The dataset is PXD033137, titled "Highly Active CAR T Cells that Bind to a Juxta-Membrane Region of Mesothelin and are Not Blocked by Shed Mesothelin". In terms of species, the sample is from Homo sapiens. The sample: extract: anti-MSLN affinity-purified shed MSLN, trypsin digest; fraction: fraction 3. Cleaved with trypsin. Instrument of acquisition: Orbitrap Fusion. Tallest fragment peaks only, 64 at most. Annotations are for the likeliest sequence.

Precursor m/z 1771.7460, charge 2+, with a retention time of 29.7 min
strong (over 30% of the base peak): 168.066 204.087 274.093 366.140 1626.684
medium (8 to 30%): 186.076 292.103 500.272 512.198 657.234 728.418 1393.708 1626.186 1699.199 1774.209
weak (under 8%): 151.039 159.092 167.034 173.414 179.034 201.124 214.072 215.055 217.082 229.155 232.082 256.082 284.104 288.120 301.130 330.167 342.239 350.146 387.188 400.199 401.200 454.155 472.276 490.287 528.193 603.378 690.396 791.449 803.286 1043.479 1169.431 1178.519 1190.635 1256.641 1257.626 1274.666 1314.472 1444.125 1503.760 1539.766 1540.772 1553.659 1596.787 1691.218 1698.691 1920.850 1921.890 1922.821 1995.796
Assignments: 490.287 y4; 603.378 y5; 690.396 y6; 791.449 y7; 301.130 b2; 400.199 b3; 472.276 y4-H2O; 284.104 b2-NH3; 168.066 HexNAc-2H2O; 186.076 HexNAc-H2O; 204.087 HexNAc; 274.093 NeuAc-H2O; 292.103 NeuAc; 366.140 HexHexNAc; 512.198 HexHexNAcFuc; 528.193 Hex2HexNAc; 657.234 HexHexNAcNeuAc; 1190.635 Y0; 1393.708 Y1; 1539.766 Y1+Fuc; 1596.787 Y2; 201.124 internal VT; 330.167 internal SLE; 159.092 W immonium; 1540.772 Y1+Fuc iso1
Possible identities:
#1 WN[+2350.8304]VTSLETLK as its M+1 isotope (confidence 90%)
Modified residues: an N-glycan of composition HexNAc4Hex5Fuc1NeuAc2 on N2 | Chemical formula: C144H233N19O82 | Intensity explained: 65% | Cleavages seen: 5 of 9 | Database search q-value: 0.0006 | Measured neutral mass: 3541.477 Da (M+1 peak)